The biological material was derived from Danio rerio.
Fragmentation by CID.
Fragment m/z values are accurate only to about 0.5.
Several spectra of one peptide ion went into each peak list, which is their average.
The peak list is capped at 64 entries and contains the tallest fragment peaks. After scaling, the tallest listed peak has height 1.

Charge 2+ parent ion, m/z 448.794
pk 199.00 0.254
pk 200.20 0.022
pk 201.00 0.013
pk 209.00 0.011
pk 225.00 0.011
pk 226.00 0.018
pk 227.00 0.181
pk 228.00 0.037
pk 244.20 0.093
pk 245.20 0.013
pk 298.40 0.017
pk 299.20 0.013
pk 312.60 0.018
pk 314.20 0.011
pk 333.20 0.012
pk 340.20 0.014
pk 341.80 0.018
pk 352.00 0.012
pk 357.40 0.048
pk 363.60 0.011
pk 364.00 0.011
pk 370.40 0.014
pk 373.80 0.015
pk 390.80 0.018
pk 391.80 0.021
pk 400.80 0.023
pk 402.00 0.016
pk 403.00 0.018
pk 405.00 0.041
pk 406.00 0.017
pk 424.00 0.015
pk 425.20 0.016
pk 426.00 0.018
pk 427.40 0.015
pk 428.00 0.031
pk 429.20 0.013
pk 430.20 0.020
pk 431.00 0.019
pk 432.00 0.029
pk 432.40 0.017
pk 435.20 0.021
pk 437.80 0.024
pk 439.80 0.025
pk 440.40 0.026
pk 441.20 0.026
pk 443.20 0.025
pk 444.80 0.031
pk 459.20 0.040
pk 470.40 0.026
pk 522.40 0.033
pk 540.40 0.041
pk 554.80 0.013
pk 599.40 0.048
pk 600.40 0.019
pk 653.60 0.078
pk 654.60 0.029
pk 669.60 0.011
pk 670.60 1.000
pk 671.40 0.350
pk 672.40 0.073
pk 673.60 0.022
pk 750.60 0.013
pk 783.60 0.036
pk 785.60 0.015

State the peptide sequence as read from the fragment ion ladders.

The uncharged mass of the precursor at m/z 448.794 (2+) is 895.573 Da.

y ladder, starting at 19.018 for water plus a proton, read from the C-terminus:
y2 244.20: +225.18 = possibly K/Q + P
y3 357.40: +113.20 = L/I
y4 470.40: +113.00 = L/I
y5 599.40: +129.00 = E
y6 670.60: +71.20 = A
y7 783.60: +113.00 = L/I
Intact peptide (MH+) less the final y ion: 112.98 = L/I

b ladder as read from the N-terminus, with a proton (1.007) as the base:
b 540.40: +539.39 = a gap (residues unknown)
b 653.60: +113.20 = L/I
MH+ - H2O - last b ion: 224.97 = possibly K/Q + P

Together the steps give LLAELL[225.18 Da], with each open stretch written as its mass. Read L as L or I.

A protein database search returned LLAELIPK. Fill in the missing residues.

225.18 = PK (calculated 225.148)
The whole peptide comes to 895.574 Da, against 895.573 measured.

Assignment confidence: 99%
Identified fragments:
| m/z | ion |
|---|---|
| 244.20 | y2 |
| 357.40 | y3 |
| 439.80 | precursor-H2O^2 |
| 470.40 | y4 |
| 522.40 | b5-H2O |
| 540.40 | b5 |
| 599.40 | y5 |
| 600.40 | y5 isotope |
| 653.60 | b6 |
| 654.60 | b6 isotope |
| 670.60 | y6 |
| 671.40 | y6 isotope |
| 783.60 | y7 |